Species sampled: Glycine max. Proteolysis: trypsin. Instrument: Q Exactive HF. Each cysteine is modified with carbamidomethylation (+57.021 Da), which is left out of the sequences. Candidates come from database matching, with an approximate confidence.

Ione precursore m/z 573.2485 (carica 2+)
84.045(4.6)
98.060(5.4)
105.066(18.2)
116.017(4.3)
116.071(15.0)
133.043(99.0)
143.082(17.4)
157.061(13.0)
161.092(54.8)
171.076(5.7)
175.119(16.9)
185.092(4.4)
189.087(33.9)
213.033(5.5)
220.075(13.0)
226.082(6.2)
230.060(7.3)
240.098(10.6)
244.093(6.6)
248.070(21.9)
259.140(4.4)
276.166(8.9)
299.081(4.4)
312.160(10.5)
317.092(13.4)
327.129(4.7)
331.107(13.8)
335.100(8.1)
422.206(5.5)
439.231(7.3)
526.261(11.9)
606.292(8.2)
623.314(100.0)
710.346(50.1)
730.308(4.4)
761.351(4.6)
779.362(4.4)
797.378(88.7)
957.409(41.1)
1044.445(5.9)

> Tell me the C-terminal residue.
Arginine [R].

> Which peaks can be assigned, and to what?
175.119 [y(1)]; 276.166 [y(2)]; 439.231 [y(3)]; 526.261 [y(4)]; 623.314 [y(5)]; 312.160 [y(5) 2+]; 710.346 [y(6)]; 797.378 [y(7)]; 957.409 [y(8)]; 1044.445 [y(9)]; 189.087 [b(2)]; 259.140 [y(2)-NH3]; 422.206 [y(3)-NH3]; 606.292 [y(5)-NH3]; 779.362 [y(7)-H2O]; 171.076 [b(2)-H2O]; 331.107 [b(3)-H2O]; 161.092 [a(2)]; 185.092 [internal SP]; 220.075 [internal SC-CO]; 230.060 [internal SC-H2O]; 248.070 [internal SC]; 317.092 [internal SCS-H2O]; 335.100 [internal SCS]; 133.043 [immonium C(cam)]

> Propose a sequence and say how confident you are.
TSCSSPSYTR (almost certain, 99%)

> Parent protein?
Embryo-specific protein 3 (LOC100527202, I1MCG6), residues 57 to 66; the same sequence is also encoded elsewhere (other genes: 1).

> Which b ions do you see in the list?
b2.

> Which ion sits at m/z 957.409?
Identity of m/z 957.409: y(8) - the last 8 residues (CSSPSYTR), charge 1+.